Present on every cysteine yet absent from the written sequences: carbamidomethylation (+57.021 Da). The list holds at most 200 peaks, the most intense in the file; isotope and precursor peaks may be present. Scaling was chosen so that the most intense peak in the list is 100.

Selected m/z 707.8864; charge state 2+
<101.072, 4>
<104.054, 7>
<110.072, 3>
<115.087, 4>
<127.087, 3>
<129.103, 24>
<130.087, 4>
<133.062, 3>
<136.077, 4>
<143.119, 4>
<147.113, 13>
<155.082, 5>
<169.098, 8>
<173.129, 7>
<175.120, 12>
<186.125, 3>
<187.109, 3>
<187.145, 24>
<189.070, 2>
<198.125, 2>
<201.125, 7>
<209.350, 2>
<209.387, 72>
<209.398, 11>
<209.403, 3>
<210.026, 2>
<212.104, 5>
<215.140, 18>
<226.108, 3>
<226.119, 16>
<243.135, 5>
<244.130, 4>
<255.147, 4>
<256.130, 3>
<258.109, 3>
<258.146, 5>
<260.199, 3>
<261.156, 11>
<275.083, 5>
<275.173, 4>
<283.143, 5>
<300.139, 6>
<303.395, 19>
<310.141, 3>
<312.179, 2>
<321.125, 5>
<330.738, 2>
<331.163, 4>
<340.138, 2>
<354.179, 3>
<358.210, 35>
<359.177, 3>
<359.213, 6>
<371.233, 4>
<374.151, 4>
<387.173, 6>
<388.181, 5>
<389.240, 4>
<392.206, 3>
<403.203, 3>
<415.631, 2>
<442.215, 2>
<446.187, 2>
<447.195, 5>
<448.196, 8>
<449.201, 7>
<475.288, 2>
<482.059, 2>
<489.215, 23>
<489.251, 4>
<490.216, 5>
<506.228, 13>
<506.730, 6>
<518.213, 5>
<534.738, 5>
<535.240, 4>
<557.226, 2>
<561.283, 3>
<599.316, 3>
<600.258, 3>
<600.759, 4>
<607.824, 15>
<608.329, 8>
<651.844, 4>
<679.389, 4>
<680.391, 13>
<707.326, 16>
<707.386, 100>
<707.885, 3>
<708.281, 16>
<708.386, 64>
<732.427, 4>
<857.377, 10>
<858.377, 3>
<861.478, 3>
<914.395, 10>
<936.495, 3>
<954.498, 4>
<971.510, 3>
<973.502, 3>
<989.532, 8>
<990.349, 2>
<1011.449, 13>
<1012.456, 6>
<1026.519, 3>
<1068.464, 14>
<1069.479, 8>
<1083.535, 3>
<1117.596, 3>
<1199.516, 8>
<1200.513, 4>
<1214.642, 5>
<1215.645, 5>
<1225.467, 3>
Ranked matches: {"ISPQQEKETLNK": "secure, 99%"}
PTMs: none
Elemental formula: C60H103N17O22
From protein: ATP synthase subunit b, mitochondrial (ATPsynB, Q94516)
Organism: Drosophila melanogaster
Stretches of unproven order: I1-S2, K7-E8, T9-L10
Fragment matches:
imm Q 101.07
y1-H2O 129.10
y1-NH3 130.09
y1 147.11
a2 173.13
b2 201.13
y2-NH3 244.13
y2 261.16
y6-NH3(2+) 358.21
y4 475.29
y10-NH3(2+) 599.32
y10(2+) 607.82
y10(2+)+i 608.33
parent(2+) 707.89
y6 732.43
y7 861.48
y8-H2O 971.51
y8 989.53
y9 1117.60
y10 1214.64
y10+i 1215.65

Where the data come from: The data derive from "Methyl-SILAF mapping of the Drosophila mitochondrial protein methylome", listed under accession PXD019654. Organism of origin: Drosophila melanogaster. Digestion protease: trypsin. Fragmentation used: HCD.